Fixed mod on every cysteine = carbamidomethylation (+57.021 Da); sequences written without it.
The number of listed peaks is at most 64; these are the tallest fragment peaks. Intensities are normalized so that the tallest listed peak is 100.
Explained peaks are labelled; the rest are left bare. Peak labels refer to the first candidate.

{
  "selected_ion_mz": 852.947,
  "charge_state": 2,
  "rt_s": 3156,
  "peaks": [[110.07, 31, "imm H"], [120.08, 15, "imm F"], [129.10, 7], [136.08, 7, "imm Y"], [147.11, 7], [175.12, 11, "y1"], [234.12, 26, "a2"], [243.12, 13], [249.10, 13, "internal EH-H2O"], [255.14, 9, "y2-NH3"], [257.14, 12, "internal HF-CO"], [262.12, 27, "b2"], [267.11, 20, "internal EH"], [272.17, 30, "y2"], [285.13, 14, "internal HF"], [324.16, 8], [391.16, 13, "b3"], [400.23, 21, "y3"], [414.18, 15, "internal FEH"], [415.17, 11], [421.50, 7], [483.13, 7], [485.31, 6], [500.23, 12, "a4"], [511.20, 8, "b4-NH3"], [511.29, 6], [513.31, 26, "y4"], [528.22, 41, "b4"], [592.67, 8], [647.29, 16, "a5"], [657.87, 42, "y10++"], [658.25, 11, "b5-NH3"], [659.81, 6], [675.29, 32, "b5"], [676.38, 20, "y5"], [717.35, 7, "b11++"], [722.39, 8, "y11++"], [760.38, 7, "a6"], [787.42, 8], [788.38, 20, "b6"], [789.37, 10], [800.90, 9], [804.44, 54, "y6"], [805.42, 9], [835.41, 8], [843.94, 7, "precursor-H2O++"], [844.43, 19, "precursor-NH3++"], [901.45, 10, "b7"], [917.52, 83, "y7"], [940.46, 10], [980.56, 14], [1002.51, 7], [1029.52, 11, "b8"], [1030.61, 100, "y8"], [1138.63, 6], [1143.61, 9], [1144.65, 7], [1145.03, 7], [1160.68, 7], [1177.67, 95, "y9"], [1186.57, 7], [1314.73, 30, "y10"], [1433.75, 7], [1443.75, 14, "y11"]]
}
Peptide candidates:
1. NFEHFLLQYLQPR, 0.99
PTMs: none
Theoretical neutral mass: 1703.8784 Da
Matched intensity: 82%
Cleavages seen: 11 of 12
Precursor neutral mass: 1703.879 Da

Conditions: Experimental condition: run type: standard. Fragmentation was carried out by HCD. The peptides are synthetic standards.